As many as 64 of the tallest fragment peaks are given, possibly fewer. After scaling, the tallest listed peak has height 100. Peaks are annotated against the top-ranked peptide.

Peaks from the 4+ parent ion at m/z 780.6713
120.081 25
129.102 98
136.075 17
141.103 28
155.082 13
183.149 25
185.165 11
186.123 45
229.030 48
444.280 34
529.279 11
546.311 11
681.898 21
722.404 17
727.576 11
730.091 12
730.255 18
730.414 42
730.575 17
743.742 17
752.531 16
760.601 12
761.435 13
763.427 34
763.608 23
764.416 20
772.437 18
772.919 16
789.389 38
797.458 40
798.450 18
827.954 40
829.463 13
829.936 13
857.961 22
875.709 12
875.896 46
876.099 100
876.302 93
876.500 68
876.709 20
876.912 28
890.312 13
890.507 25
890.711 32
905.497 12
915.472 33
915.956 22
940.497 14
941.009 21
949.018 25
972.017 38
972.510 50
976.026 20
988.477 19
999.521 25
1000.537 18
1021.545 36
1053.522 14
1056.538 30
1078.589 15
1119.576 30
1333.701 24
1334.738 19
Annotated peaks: y4 529.279; y6 +PY 789.389; y8 +PL 999.521; y9 +G 1056.538; b15++ 681.898; b16++ +Y 763.427; b17++ +E 827.954; b20++ +PGA 940.497; b21++ +A 976.026; y23-NH3++ 1119.576; Y immonium 136.075
Proposed peptide: KPGLEARLGAGAAGLYEPGAALGPLPYPERQ
Confidence: probable
Elemental formula: C141H223N39O41
Calculated monoisotopic mass: 3118.6564 Da
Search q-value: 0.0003
Protein match: SH3 and multiple ankyrin repeat domains protein 3 (SHANK3, Q9BYB0)
Taxon: Homo sapiens
Precursor neutral mass: 3118.656 Da

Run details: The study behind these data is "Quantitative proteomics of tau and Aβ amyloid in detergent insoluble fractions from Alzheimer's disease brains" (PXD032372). This one is from Homo sapiens. The sample: material: frontal cortex; clinical group: Alzheimer's disease. The proteins had been digested by Lys-N. Mass spectrometer Orbitrap Eclipse, fragmentation HCD.